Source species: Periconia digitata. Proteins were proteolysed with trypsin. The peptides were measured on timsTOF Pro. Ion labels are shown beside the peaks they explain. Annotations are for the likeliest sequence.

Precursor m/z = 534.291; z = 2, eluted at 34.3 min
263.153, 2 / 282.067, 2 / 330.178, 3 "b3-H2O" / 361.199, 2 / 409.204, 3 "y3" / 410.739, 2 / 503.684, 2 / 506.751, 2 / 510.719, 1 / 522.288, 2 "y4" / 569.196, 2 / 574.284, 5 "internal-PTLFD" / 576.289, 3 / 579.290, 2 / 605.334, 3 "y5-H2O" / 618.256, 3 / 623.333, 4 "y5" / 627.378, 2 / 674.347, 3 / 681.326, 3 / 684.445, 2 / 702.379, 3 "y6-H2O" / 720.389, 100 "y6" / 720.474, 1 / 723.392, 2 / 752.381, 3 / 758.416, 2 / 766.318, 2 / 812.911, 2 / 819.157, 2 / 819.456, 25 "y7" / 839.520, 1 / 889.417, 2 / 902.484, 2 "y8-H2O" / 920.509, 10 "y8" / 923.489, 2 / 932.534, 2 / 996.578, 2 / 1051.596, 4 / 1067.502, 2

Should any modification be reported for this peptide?
No, none.

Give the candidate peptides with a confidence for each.
FTVPTLFDK
ID confidence: near certain, 99%
Close rivals: nothing close

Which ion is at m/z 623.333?
The identity of the m/z 623.333 peak is y5: the last 5 residues (TLFDK), charge 1+.

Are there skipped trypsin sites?
Zero.

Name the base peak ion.
The identity of the m/z 720.389 peak is y6: the last 6 residues (PTLFDK), charge 1+.

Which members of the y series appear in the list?
y3, y4, y5, y6, y7 and y8.